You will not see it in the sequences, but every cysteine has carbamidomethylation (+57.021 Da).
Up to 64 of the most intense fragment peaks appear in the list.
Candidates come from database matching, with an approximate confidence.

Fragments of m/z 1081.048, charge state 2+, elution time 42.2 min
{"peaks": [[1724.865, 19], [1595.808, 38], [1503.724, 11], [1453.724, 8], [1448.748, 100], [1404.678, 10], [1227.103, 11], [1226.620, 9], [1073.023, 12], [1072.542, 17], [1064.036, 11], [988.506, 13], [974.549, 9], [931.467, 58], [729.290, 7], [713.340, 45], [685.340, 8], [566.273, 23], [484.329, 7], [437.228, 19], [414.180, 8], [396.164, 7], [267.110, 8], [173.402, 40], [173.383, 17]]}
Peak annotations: 484.329 y4, 974.549 y8, 1448.748 y12, 1595.808 y13 +F, 1724.865 y14 +E, 931.467 y15 2+ +H, 437.228 b3 +WLH, 566.273 b4 +E, 713.340 b5 +F, 1072.542 precursor-NH3 2+, 267.110 internal HE, 396.164 internal HEF-H2O, 414.180 internal HEF
Candidate: WLHEFPFTEFQQSPVLR
Confidence in the match: 0.90
Other contenders: none close
Theoretical neutral mass: 2160.0793 Da
Intensity explained: 69%
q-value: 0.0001
Protein: Ubiquinone biosynthesis O-methyltransferase (ubiG2, A0A0D8FUY8)
Species: Ferrimicrobium acidiphilum

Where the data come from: The sample derives from Ferrimicrobium acidiphilum DSM 19497. Sample details: run type: fraction series; strain: DSM 19497; material: cells; fraction: basic reverse phase fraction 04. Digested with trypsin. Acquisition: HCD on Orbitrap Fusion.